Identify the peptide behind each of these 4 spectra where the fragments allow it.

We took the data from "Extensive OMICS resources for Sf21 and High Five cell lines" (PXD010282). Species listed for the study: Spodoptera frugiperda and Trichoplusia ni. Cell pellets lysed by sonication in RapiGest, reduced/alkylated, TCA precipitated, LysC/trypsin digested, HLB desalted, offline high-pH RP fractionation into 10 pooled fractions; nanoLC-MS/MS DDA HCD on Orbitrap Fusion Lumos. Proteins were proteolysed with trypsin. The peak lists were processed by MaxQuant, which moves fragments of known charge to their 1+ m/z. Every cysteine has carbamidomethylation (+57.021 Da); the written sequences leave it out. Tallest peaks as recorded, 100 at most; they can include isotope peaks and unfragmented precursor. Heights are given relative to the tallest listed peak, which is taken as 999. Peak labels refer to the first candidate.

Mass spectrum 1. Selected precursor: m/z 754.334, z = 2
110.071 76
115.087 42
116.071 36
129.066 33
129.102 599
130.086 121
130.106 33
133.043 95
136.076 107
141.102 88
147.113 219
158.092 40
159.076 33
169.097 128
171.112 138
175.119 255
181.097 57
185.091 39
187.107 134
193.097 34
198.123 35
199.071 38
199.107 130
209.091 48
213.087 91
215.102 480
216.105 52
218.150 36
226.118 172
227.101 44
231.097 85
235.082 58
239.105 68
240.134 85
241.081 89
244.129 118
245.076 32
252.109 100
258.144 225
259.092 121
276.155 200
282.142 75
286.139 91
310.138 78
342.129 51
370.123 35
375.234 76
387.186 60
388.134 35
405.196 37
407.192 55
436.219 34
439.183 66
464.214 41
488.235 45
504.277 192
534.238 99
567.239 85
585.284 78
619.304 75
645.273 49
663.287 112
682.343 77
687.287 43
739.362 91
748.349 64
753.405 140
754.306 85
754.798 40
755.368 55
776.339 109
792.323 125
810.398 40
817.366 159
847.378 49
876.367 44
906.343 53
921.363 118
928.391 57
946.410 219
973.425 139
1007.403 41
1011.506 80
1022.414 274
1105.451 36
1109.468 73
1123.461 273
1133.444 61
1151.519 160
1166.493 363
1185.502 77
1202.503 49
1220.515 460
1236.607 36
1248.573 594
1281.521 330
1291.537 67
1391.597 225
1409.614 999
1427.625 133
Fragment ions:
129.10: y1-H2O
215.10: b2
1220.52: y10
1022.41: y8
1123.46: y9
258.14: a3
147.11: y1
276.16: y2
187.11: a2
792.32: y6
130.09: y1-NH3
921.36: y7
663.29: y5
534.24: y4
286.14: b3
585.28: b6
387.19: y3-H2O
216.11: b2 isotope
1202.50: y10-H2O
645.27: y5-H2O
405.20: y3
1105.45: y9-H2O
388.13: int. EEE
370.12: int. EEE-H2O
130.11: y1-H2O isotope
Best hit: VDAPTTEEEEEEK as its M+2 isotope
Chance of being right: 0.99
Runners-up: n/a
Mods: none; Monoisotopic mass: 1504.6417 Da; Bonds covered: 11 of 12; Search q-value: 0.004; Source protein: Neurobeachin isoform X1 (LOC118270887, A0A9R0DQU4); Residues: 1490-1502; Species: Spodoptera frugiperda

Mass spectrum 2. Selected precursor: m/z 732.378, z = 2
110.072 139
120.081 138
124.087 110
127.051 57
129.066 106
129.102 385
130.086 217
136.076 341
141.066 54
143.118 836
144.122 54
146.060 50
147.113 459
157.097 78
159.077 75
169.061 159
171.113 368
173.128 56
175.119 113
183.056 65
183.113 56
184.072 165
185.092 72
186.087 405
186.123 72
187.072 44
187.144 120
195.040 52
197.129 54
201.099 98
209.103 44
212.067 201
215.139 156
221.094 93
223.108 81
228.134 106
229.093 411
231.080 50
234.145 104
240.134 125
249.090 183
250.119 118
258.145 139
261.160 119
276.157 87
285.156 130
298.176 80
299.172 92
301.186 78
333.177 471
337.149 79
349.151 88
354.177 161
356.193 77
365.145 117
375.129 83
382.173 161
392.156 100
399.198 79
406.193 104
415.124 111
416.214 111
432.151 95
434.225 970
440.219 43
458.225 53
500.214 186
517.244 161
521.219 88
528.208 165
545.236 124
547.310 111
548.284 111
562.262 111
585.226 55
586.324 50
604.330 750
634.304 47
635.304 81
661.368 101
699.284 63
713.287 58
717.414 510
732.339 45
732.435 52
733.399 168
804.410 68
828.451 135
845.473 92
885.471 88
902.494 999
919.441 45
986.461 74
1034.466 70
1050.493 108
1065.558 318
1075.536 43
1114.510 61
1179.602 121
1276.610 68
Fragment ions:
902.49: y9
434.23: y4
143.12: a2
604.33: y6
717.41: y7
333.18: y3
147.11: y1
229.09: int. NN
186.09: int. GQ
129.10: y1-H2O
171.11: b2
136.08: Y immonium
1065.56: y10
130.09: y1-NH3
382.17: b4-NH3
169.06: int. GE-H2O
215.14: int. IT
258.15: y2-H2O
828.45: y8-NH3
285.16: b3
545.24: b5-NH3
1179.60: y11
187.14: int. IT-CO
562.26: b5
416.21: y4-H2O
547.31: y5
228.13: int. LN
392.16: int. NNY
201.10: int. NN-CO
221.09: int. YG
299.17: int. GQL
845.47: y8
885.47: y9-NH3
349.15: int. YGQ
276.16: y2
399.20: b4
356.19: int. GQLG
159.08: int. TG
1276.61: y12-NH3
197.13: int. IT-H2O
144.12: a2 isotope
141.07: int. TG-H2O
586.32: y6-H2O
187.07: int. GE
Best hit: GLNNYGQLGITGEK
Chance of being right: 0.99
Runners-up: n/a
Mods: none; Monoisotopic mass: 1462.7416 Da; Bonds covered: 12 of 13; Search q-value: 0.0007; Cleavage: one end was not made by the enzyme

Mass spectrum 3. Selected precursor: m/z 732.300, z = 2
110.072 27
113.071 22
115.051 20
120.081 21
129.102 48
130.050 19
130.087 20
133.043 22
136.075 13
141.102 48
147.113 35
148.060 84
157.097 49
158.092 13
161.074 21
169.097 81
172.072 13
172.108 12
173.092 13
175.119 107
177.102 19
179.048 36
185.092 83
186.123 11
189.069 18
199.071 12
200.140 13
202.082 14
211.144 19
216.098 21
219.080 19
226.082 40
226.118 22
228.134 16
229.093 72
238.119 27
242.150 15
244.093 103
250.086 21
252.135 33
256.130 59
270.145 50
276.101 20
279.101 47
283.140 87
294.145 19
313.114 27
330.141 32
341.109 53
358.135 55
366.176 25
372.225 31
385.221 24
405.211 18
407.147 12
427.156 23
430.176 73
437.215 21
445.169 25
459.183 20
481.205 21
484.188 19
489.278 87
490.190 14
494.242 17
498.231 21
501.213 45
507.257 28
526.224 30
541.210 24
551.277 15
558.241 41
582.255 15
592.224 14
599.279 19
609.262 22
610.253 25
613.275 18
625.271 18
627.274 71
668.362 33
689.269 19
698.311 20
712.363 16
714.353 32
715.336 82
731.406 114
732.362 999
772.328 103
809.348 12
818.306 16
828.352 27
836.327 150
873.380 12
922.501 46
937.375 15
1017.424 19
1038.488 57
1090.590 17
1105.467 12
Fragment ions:
836.33: y8
772.33: y8-CH4SO
283.14: int. PGQ
148.06: y1
430.18: int. PGQM(+15.99)
229.09: b3
627.27: b7
256.13: int. TPG
358.14: b4
341.11: b4-NH3
270.15: int. PAT
279.10: y2
501.21: int. PGQM(+15.99)A
252.14: int. PAT-H2O
330.14: a4
526.22: b6
238.12: int. TPG-H2O
610.25: b7-NH3
609.26: b7-H2O
498.23: a6
276.10: int. M(+15.99)AG
115.05: b2
599.28: a7
130.05: y1-H2O
937.38: y9
1105.47: y11
873.38: y9-CH4SO
Best hit: GGNEPATPGQM(+15.99)AGME as its M+1 isotope
Chance of being right: 0.65
Runners-up: GGNEPATP(+15.99)GQMAGME as its M+1 isotope, probability 0.30
Same sequence; the site is what is uncertain.
Source protein: T-complex protein 1 subunit gamma (LOC118274007, A0A2H1VVJ7); Residues: 525-539; Species: Spodoptera frugiperda

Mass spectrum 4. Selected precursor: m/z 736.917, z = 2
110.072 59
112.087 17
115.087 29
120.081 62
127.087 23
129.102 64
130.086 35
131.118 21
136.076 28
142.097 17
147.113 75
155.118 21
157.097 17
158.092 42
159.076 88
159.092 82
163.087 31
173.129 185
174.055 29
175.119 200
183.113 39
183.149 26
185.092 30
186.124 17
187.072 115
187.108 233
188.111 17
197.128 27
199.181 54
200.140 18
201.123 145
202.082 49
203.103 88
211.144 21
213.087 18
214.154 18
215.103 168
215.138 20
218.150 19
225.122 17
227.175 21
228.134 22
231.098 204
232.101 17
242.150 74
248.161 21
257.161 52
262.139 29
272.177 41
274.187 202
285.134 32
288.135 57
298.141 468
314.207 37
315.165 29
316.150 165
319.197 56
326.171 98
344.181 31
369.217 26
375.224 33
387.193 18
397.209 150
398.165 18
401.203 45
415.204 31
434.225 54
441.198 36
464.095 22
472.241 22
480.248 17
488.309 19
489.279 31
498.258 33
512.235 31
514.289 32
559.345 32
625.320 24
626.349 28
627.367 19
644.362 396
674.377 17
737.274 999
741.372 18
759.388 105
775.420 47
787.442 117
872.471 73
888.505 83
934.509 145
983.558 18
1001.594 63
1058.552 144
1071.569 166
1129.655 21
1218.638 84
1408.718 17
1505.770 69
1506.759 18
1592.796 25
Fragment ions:
231.10: b2
326.17: b3-H2O
203.10: a2
888.51: y8
147.11: y1
129.10: y1-H2O
1001.59: y9
775.42: y7
130.09: y1-NH3
375.22: y3
559.35: y5
344.18: b3
262.14: y2
472.24: b4
1129.66: y10
488.31: y4
213.09: b2-H2O
674.38: y6
232.10: b2 isotope
Best hit: TEIQILTDALLN(+0.98)K
Chance of being right: 0.90
Runners-up: n/a
Mods: deamidation on N12; Monoisotopic mass: 1471.8134 Da; Bonds covered: 11 of 12; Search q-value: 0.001